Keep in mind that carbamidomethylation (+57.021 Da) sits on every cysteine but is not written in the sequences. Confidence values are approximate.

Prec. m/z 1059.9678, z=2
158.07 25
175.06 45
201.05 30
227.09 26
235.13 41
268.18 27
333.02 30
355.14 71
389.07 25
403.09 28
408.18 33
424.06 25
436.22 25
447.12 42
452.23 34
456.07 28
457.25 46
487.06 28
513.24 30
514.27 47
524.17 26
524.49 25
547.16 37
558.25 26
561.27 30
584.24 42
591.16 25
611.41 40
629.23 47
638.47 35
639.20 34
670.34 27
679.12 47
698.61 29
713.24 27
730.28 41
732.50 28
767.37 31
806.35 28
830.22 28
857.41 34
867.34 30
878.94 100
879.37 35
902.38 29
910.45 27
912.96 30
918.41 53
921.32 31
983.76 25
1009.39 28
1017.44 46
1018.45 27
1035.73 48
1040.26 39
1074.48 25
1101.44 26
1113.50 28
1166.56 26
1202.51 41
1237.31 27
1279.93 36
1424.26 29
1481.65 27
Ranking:
* NAPEQVSNMMVGMTGDFYK (90%)
Mods: none | Chemical formula: C90H139N23O30S3 | Monoisotopic mass: 2117.9220 Da | Mass error: -0.5 ppm | Backbone bonds with an ion: 6 of 18 | Source protein: Nitroreductase (Tery_2657, Q111H3) | Location: 96-114 | Measured neutral mass: 2117.921 Da | Order not fixed by the main ion series: N1-V6, S7-M10, G12-M13, G15-D16, F17-K19
Assigned peaks: a2 158.07, y3 457.25, y5 629.23, b6 639.20, y6-NH3 713.24, y6 730.28, y8 918.41, y9 1017.44, y9 isotope 1018.45, a10 1074.48

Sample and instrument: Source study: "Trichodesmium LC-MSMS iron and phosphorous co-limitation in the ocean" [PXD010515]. Sample from Trichodesmium erythraeum IMS101. Recorded for this sample: strain: IMS101. The peptides come from proteins digested with trypsin. Acquisition was done on Orbitrap Fusion. The fragment scans are low resolution (about ±0.5 m/z).